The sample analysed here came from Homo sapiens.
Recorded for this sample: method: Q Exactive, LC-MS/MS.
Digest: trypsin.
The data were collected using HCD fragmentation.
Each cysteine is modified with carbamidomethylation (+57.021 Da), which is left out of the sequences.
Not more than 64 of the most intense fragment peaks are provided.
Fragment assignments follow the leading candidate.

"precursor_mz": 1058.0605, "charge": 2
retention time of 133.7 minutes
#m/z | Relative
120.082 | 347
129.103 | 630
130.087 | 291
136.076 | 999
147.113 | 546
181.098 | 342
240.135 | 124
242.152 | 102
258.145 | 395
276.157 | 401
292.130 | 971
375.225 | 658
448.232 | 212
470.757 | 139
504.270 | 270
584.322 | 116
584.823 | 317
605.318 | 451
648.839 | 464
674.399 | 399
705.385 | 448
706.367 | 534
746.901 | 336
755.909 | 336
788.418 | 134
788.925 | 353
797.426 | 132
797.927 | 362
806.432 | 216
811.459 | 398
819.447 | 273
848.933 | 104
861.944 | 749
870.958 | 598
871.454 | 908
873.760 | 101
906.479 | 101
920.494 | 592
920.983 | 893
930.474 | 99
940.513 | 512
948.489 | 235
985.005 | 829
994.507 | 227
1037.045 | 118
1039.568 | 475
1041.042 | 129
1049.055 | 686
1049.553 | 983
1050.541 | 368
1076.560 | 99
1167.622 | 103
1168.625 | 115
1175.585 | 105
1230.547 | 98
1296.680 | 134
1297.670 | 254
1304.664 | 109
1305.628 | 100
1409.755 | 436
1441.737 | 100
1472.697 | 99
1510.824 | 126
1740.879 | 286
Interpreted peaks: {"y1-H2O": 129.103, "y1-NH3": 130.087, "Y immonium": 136.076, "y1": 147.113, "y2-H2O": 258.145, "y2": 276.157, "b2": 292.130, "y3": 375.225, "b3": 448.232, "y4": 504.270, "b9++": 584.322, "y5": 605.318, "b10++": 648.839, "b5": 674.399, "b11++": 705.385, "y6": 706.367, "b12-H2O++": 746.901, "b12++": 755.909, "b13-H2O++": 797.426, "b13-NH3++": 797.927, "b13++": 806.432, "b6": 811.459, "y7": 819.447, "b14-H2O++": 861.944, "b14++": 870.958, "b14++ iso1": 871.454, "b15++": 920.494, "y8-H2O": 930.474, "b7": 940.513, "y8": 948.489, "b16++": 985.005, "b8": 1039.568, "precursor-H2O++": 1049.055, "precursor-NH3++": 1049.553, "y9": 1076.560, "b9": 1167.622, "b9 iso1": 1168.625, "b10": 1296.680, "y11": 1304.664, "b11": 1409.755, "y12": 1441.737, "b12": 1510.824, "b14": 1740.879}
Plausible peptides:
  YQRLLHEVQELTTEVEK 0.99
Modified residues: none | Formula: C93H151N25O31 | Monoisotopic mass: 2114.1008 Da | Precursor error: +2.7 ppm | Share of listed intensity explained: 80% | Bonds covered: 14 of 16 | From protein: Dynactin subunit 2 (DCTN2, Q13561) | Protein positions: 103-119 | Taxon: Homo sapiens | Residues the ladder does not order: Y1-Q2